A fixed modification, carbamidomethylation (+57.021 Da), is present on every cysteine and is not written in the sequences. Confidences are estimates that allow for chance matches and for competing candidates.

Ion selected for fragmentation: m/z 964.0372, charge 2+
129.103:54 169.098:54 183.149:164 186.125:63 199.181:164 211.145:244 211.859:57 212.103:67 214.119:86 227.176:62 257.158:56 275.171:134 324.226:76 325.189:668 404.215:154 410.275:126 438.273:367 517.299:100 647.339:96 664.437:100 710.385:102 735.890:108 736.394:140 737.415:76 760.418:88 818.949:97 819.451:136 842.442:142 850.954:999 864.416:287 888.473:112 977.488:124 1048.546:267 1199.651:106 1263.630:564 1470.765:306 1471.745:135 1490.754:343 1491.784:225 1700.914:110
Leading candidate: LLPLNISQALEM[+15.9949]ALEQK
Estimated probability: 0.99
Close rivals: nothing close
Formula: C85H147N21O27S | Theoretical neutral mass: 1926.0496 Da | From protein: Integrin beta-1-binding protein 2 (ITGB1BP2, Q9UKP3) | Species: Homo sapiens | Neutral mass: 1926.060 Da
Identified fragments: 275.171 y2+, 404.215 y3+, 517.299 y4+, 864.416 y7+, 977.488 y8+, 1048.546 y9+, 1263.630 y11+, 1490.754 y13+, 850.954 y15++, 227.176 b2+, 324.226 b3+, 664.437 b6+, 129.103 y1-H2O+, 818.949 y15-CH4SO++, 842.442 y15-NH3++, 199.181 a2+, 183.149 internal LP-CO, 211.145 internal LP, 325.189 internal PLN, 438.273 internal LPLN, 819.451 y15-CH4SO++ isotope

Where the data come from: Source species: Homo sapiens. Peptides were produced with trypsin as the protease. For these spectra the fragmentation method was HCD.